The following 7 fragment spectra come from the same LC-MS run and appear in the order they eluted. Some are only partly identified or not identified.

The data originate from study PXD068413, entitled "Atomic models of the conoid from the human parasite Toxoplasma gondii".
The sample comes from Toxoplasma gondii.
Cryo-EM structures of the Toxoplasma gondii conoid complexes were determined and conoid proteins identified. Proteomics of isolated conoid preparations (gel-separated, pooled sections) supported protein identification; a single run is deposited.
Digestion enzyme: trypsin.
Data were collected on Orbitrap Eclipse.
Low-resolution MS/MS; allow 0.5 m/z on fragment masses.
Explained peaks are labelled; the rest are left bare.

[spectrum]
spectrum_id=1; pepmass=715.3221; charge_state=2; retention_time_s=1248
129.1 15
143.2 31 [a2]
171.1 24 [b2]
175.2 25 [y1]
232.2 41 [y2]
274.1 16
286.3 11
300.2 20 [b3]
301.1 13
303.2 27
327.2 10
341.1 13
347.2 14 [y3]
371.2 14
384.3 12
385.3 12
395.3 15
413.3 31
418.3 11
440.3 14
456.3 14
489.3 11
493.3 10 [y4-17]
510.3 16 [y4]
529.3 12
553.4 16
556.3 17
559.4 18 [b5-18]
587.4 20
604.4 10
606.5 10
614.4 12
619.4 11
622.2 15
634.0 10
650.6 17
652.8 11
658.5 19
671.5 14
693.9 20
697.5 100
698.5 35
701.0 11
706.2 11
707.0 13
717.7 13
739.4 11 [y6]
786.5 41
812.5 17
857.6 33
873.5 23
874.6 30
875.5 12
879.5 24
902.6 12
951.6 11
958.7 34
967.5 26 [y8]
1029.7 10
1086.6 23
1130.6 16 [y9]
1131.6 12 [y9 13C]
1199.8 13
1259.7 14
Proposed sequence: AVEYNNTQYN[+0.9840]GR 99%
Explained intensity: 22%
Backbone bonds with an ion: 8 of 11
Precursor neutral mass: 1428.630 Da

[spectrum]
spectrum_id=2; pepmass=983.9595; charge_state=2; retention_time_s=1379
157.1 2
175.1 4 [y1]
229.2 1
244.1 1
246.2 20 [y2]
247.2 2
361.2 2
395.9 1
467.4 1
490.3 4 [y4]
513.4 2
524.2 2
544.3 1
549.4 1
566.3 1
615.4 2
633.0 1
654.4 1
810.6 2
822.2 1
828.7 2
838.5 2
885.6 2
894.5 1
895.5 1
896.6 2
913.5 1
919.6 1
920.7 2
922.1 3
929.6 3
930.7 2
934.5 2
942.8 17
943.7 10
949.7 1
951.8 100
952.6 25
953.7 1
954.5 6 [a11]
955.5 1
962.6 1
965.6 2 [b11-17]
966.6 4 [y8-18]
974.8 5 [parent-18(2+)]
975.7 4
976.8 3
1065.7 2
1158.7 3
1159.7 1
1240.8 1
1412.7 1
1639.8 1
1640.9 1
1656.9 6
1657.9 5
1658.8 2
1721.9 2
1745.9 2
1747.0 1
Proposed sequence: RPAAVASGQGSM[+15.9949]FAEEDAR as its M+1 isotope 90%
Explained intensity: 16%
Backbone bonds with an ion: 3 of 18
Precursor neutral mass: 1965.904 Da (M+1 peak)

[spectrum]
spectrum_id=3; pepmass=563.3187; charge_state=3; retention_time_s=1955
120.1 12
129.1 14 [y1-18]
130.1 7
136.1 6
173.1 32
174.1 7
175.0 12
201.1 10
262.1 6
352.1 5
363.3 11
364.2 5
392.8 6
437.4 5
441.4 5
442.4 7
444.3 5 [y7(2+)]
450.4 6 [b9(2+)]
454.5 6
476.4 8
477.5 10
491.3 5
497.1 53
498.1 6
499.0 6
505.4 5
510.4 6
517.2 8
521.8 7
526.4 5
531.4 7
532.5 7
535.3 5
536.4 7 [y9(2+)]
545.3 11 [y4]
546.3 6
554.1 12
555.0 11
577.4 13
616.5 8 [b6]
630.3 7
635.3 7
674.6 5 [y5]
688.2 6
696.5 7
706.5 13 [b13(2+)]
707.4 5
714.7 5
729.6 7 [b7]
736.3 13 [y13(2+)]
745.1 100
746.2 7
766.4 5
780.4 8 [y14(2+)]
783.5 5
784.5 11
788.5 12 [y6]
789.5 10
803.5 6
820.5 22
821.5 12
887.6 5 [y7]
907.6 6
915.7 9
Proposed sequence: KSTGEILAVNEIREK as its M+1 isotope 90%
Explained intensity: 17%
Backbone bonds with an ion: 9 of 14
Precursor neutral mass: 1686.934 Da (M+1 peak)

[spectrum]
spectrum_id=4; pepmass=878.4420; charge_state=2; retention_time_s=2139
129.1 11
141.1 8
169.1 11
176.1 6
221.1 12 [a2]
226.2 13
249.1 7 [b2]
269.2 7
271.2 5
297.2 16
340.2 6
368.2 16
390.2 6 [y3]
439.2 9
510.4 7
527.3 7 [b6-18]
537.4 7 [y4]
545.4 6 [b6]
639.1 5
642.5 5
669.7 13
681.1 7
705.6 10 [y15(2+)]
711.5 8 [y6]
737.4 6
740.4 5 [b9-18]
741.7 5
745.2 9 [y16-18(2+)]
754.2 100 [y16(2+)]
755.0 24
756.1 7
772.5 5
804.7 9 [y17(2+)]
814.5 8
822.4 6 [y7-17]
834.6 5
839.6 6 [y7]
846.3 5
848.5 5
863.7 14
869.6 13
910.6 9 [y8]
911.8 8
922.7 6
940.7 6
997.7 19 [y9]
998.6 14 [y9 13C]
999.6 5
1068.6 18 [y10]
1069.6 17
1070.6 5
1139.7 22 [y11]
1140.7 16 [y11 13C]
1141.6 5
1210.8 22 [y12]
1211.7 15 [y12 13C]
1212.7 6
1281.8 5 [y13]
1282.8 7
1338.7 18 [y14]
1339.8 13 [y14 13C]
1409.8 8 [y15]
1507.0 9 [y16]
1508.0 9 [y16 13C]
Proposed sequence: FTPAGAAAASAQSSFKDK as its M+1 isotope 99%
Explained intensity: 56%
Backbone bonds with an ion: 14 of 17
Precursor neutral mass: 1754.869 Da (M+1 peak)

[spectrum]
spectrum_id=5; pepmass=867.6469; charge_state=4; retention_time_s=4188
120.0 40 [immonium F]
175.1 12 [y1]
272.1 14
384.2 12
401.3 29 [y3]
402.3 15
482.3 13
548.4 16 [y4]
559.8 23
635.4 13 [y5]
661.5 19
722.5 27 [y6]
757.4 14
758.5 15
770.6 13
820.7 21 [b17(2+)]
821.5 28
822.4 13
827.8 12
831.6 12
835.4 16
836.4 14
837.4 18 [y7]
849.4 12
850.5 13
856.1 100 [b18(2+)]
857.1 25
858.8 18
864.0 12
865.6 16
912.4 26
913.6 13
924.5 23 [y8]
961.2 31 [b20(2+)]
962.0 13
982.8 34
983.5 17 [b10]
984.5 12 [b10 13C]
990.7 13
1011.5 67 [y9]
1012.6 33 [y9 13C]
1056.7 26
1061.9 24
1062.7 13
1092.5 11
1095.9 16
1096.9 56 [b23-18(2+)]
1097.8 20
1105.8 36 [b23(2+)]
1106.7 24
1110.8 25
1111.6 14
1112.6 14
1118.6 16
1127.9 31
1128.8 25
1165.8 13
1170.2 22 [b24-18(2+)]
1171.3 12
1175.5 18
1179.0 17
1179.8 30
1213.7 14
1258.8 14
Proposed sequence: GDTSADLHGEGGLRDSAAPLSDSFVSSDSSFPER as its M+1 isotope 98%
Explained intensity: 42%
Backbone bonds with an ion: 13 of 33
Precursor neutral mass: 3466.558 Da (M+1 peak)

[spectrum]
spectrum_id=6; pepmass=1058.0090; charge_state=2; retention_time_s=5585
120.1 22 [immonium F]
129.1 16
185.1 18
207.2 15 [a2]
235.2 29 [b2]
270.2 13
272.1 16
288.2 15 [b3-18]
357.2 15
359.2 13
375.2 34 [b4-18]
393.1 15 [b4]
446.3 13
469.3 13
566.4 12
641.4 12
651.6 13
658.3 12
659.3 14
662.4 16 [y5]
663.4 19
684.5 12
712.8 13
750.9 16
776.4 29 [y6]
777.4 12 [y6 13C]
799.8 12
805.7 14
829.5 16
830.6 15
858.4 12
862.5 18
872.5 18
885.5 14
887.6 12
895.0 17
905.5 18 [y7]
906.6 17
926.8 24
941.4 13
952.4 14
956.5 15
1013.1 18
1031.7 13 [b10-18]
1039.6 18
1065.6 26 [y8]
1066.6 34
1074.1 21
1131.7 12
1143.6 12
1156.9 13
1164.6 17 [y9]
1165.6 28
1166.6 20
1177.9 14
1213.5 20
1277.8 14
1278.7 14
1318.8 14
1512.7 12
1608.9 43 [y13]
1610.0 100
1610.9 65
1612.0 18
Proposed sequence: SFASLPSFLVC[+57.0215]ENPNFER as its M+1 isotope 65%; SFASLPSFLVC[+57.0215]ENPN[+0.9840]FER 30%; SFASLPSFLVC[+57.0215]EN[+0.9840]PNFER 5%
Precursor neutral mass: 2114.003 Da (M+1 peak)

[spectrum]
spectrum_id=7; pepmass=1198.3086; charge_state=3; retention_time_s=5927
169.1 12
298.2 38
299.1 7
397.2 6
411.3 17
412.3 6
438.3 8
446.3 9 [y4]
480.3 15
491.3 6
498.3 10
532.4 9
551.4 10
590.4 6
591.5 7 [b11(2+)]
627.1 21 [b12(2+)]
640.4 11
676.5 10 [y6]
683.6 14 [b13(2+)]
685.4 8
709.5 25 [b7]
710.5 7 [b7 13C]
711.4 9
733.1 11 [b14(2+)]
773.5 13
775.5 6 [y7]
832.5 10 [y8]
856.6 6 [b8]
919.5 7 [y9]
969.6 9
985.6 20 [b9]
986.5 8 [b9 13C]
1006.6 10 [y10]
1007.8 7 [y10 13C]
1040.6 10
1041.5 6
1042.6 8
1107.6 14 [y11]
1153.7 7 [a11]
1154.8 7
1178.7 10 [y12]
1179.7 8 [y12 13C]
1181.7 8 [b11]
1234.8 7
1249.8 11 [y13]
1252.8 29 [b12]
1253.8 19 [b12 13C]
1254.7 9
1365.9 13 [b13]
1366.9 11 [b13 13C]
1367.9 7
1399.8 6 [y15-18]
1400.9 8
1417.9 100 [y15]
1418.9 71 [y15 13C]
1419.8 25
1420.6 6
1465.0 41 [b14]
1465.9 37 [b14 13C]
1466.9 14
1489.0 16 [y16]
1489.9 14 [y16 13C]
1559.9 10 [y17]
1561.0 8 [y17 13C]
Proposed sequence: LVPLSQAM[+15.9949]EPVAIVPAELSAAAPAAATSSGVTELGTR as its M+1 isotope 99%
Explained intensity: 67%
Backbone bonds with an ion: 19 of 36
Precursor neutral mass: 3591.904 Da (M+1 peak)